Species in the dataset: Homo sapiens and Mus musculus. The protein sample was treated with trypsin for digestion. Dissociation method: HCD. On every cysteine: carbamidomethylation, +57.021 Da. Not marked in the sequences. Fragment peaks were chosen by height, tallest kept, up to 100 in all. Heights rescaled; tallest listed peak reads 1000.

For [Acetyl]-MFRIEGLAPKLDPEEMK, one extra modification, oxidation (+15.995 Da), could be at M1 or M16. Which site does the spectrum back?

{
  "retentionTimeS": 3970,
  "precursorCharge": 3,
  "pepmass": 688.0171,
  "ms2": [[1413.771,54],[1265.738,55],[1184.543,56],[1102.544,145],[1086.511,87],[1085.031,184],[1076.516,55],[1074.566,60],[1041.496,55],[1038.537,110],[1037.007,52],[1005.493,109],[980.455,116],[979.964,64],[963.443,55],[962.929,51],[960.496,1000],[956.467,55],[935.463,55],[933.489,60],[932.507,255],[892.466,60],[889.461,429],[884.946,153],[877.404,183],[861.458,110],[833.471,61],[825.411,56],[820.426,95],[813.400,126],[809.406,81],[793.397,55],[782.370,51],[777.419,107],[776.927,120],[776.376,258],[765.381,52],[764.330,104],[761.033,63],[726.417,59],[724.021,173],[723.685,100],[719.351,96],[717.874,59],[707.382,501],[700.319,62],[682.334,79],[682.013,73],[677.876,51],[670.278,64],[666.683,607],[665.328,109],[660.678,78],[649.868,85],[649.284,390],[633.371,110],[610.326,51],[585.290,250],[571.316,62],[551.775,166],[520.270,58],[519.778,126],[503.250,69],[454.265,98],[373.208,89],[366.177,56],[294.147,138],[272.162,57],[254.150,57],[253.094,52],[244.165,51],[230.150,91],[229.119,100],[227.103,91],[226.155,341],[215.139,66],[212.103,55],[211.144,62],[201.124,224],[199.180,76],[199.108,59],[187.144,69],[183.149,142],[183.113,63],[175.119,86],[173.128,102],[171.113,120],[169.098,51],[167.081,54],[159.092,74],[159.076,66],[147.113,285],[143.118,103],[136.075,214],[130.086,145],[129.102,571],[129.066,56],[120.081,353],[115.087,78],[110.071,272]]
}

The site that agrees with b12 2+ at 707.382, b7 at 889.461 and b8 at 960.496 is M16 and not M1. The modification is located at M16, i.e. [Acetyl]-MFRIEGLAPKLDPEEM[Oxidation]K.

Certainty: 99%
Matched peaks:
m/z 120.081: immonium F
m/z 129.102: y1-H2O
m/z 130.086: y1-NH3
m/z 147.113: y1
m/z 212.103: y3 2+
m/z 230.150: y2-CH4SO
m/z 294.147: y2
m/z 454.265: int. PKLD
m/z 503.250: y8 2+
m/z 519.778: y9-CH4SO 2+
m/z 520.270: b9-H2O 2+
m/z 551.775: y9 2+
m/z 585.290: y5-CH4SO
m/z 649.284: y5
m/z 649.868: b11 2+
m/z 666.683: precursor-CH4SO 3+
m/z 682.013: precursor-H2O 3+
m/z 682.334: precursor-NH3 3+
m/z 700.319: y6-CH4SO
m/z 707.382: b12 2+
m/z 719.351: b5
m/z 776.376: b6
m/z 813.400: y7-CH4SO
m/z 820.426: b14 2+
m/z 861.458: a7
m/z 877.404: y7
m/z 884.946: b15 2+
m/z 889.461: b7
m/z 932.507: a8
m/z 960.496: b8
m/z 1005.493: y8
m/z 1102.544: y9
m/z 1413.771: b12